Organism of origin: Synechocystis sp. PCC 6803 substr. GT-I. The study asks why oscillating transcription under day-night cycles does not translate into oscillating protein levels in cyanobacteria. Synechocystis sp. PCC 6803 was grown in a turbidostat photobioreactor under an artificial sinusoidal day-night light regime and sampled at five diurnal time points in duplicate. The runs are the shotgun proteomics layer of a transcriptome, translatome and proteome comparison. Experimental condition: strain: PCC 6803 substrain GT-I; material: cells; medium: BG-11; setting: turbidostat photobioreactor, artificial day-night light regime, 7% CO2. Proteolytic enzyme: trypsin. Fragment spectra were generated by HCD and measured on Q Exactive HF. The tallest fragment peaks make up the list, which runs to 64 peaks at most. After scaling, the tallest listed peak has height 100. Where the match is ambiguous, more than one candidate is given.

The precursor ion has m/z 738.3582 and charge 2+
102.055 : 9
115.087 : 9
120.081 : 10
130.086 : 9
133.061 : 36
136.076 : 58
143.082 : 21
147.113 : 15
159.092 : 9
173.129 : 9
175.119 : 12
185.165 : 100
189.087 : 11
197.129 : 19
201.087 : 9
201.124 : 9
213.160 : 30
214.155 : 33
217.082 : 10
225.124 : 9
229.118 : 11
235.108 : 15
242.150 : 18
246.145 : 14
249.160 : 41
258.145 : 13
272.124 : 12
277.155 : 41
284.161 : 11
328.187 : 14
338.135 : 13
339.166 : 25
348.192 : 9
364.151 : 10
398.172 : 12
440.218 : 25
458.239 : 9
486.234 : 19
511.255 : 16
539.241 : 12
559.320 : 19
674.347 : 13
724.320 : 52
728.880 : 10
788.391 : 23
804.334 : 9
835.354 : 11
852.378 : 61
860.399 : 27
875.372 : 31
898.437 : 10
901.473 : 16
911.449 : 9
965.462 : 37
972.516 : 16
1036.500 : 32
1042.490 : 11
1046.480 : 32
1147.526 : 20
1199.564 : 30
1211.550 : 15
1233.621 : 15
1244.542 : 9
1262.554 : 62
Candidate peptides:
#1 LYYAIQGQGC(+57.02)FR (prob. 99%)
Modified residues: carbamidomethylation on C10
Calculated monoisotopic mass: 1474.7027 Da
Mass error: -0.6 ppm
Intensity explained: 34%
Source protein: inositol-phosphate phosphatase (cysQ, Q55507)
Peak assignments: 120.081 = immonium F, 136.076 = immonium Y, 175.119 = y1, 249.160 = a2, 277.155 = b2, 348.192 = internal YAI, 398.172 = internal YYA, 440.218 = b3, 511.255 = b4, 539.241 = y4, 724.320 = y6, 835.354 = y7-17, 852.378 = y7, 965.462 = y8, 1036.500 = y9, 1199.564 = y10